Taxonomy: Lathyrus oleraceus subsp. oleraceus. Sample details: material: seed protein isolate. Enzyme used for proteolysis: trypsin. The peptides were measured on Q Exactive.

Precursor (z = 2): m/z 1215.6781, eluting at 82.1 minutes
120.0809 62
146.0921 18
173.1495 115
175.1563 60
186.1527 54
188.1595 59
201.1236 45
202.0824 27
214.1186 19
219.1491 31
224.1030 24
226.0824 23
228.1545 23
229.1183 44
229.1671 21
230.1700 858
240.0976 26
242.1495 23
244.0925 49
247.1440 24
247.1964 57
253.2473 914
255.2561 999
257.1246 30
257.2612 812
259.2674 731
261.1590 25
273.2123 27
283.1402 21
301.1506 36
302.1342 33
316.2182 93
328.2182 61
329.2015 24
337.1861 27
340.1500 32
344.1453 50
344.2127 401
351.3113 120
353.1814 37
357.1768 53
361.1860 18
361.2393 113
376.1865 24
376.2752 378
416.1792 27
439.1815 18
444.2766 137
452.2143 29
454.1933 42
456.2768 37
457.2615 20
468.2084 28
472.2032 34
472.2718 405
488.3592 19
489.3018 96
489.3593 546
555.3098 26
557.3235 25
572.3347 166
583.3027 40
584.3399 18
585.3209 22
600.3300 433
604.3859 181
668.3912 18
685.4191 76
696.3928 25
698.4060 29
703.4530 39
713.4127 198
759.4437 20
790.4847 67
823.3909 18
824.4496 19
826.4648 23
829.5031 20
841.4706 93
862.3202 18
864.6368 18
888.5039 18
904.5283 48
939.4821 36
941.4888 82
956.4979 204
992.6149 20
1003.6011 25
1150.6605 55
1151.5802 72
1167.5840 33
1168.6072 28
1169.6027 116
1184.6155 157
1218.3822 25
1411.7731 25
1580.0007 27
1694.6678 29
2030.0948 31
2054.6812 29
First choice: unassigned
Precursor neutral mass: 2429.342 Da